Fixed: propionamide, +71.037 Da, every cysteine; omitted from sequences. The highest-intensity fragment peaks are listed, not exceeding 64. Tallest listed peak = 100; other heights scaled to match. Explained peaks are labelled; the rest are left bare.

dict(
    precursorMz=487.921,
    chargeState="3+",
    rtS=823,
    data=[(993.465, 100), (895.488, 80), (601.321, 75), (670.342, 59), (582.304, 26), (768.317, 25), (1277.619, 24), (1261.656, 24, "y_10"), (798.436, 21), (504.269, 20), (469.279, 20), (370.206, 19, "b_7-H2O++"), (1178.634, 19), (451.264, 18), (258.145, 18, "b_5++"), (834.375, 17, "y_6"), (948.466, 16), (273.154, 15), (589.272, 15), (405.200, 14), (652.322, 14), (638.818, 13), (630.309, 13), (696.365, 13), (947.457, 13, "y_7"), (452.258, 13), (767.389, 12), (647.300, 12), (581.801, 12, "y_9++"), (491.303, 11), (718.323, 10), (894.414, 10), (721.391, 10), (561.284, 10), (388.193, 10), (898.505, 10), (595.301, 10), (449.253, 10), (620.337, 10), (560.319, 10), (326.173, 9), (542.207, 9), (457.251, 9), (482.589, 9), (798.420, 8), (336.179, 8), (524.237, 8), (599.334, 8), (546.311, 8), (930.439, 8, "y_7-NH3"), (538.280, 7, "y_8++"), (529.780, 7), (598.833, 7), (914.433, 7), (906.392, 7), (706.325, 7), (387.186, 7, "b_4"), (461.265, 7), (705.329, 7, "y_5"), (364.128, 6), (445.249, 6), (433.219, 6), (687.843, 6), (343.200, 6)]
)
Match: AEVSKLEQQCQK
Conf.: 90%
Modified residues: only the fixed ones
Monoisotopic mass: 1460.7293 Da
Bonds covered: 6 of 11
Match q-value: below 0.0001
From protein: Nuclear mitotic apparatus protein 1 (NUMA1, Q14980)
Protein's organism: Homo sapiens
Precursor neutral mass: 1460.741 Da
Residues the ladder does not order: A1-E2, Q8-K12

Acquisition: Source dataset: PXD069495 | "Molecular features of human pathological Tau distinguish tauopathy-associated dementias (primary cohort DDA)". The sample originates from Homo sapiens. Sample details: material: cerebral cortex; clinical group: Alzheimer disease; extract: sarkosyl-insoluble fraction. The proteins were cleaved with trypsin. Note that the instrument was timsTOF Pro.